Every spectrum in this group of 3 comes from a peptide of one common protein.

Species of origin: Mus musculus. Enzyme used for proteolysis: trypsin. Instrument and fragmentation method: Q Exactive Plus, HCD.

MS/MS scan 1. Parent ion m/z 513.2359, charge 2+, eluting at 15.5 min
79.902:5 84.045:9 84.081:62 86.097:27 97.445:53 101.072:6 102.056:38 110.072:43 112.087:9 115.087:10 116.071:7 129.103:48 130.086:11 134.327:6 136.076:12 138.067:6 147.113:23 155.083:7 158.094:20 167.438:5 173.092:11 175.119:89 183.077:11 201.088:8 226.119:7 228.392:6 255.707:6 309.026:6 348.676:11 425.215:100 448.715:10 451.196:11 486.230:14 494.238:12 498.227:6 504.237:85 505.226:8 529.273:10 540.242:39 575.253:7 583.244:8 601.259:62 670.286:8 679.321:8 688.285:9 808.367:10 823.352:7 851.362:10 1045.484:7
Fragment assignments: y1 +R (175.119) | y3 +SY (425.215) | y4 +N(+0.98) (540.242) | y5++ +R (348.676) | y7++ +AE (448.715) | b2 +EA (201.088) | b4 +ER (486.230) | b5 +N(+0.98) (601.259) | b6 +S (688.285) | b7 +Y (851.362) | y1-NH3 (158.094) | y5-NH3 (679.321) | y6-NH3 (808.367) | b2-H2O (183.077) | b5-H2O (583.244) | b6-H2O (670.286) | a1 (102.056) | a2 (173.092) | immonium E-H2O (84.045) | immonium R-NH3 (112.087) | immonium Y (136.076)
Match: EAERN(+0.98)SYR
Estimated probability: 99%
Lower-ranked matches: none

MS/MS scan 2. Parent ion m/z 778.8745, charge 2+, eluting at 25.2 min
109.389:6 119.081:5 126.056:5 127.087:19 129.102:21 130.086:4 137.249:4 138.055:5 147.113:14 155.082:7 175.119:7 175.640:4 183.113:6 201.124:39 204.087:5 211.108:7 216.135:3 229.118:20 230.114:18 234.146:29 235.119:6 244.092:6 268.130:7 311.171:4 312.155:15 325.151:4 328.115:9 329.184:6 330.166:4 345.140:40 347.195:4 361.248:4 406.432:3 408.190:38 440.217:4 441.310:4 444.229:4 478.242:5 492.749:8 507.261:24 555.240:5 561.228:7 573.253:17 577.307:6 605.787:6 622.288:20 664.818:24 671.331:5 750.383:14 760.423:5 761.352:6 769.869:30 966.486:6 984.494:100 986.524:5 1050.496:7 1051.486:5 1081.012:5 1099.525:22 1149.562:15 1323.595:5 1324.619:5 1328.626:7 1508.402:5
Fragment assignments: y1 +K (147.113) | y2 +S (234.146) | y3 +C(+71.04) (408.190) | y4 +V (507.261) | y5 +D (622.288) | y6 +K (750.383) | y7++ +H (444.229) | y8 +P (984.494) | y8++ (492.749) | y9 +D (1099.525) | y11 +TQ (1328.626) | y11++ (664.818) | b2 +EV (229.118) | b3 +T (330.166) | b5 +QD (573.253) | b9 (1050.496) | b10 +V (1149.562) | b11 +C(+71.04) (1323.595) | y1-H2O (129.102) | y1-NH3 (130.086) | y2-H2O (216.135) | y8-H2O (966.486) | y10-NH3++ (605.787) | b2-H2O (211.108) | b3-H2O (312.155) | b4-H2O (440.217) | b5-H2O (555.240) | a2 (201.124) | precursor-H2O++ (769.869) | internal TQ (230.114) | internal PH (235.119) | internal QD (244.092) | internal VTQ-H2O (311.171) | internal VTQ (329.184) | internal TQD (345.140) | internal DPHK (478.242) | internal PHKDV (577.307)
Match: EVTQDPHKDVC(+71.04)SK
Estimated probability: 90%
Lower-ranked matches: none

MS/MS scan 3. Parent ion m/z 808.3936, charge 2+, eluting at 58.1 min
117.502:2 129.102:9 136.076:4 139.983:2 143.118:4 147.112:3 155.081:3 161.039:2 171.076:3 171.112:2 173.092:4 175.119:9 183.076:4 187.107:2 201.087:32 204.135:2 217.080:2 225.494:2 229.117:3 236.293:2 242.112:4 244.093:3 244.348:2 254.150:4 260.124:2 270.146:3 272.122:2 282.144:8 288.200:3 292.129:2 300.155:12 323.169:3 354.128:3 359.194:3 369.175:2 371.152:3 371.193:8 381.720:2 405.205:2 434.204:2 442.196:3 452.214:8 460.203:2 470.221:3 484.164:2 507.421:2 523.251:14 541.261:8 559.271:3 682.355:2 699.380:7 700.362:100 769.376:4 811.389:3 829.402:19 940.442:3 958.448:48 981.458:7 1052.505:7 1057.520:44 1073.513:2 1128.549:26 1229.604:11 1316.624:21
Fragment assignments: y1 +R (175.119) | y3 +TQ(+0.98) (405.205) | y6 +PPT (700.362) | y7 +E (829.402) | y8 +E (958.448) | y9 +V (1057.520) | y10 +A (1128.549) | y11 +T (1229.604) | y12 +S (1316.624) | b2 +EA (201.087) | b3 +V (300.155) | b6 +STA (559.271) | y6-H2O (682.355) | y7-H2O (811.389) | y8-H2O (940.442) | b2-H2O (183.076) | b3-H2O (282.144) | b4-H2O (369.175) | b5-H2O (470.221) | b6-H2O (541.261) | b8-H2O (769.376) | a2 (173.092) | internal AV-CO (143.118) | internal AV (171.112) | internal VS (187.107) | internal VE (229.117) | internal STA-H2O (242.112) | internal STA (260.124) | internal AVST (359.194)
Match: EAVSTAVEEPPTTQ(+0.98)R
Estimated probability: 95%
Lower-ranked matches: none

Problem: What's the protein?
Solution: Ankyrin-2 (Ank2, Q8C8R3).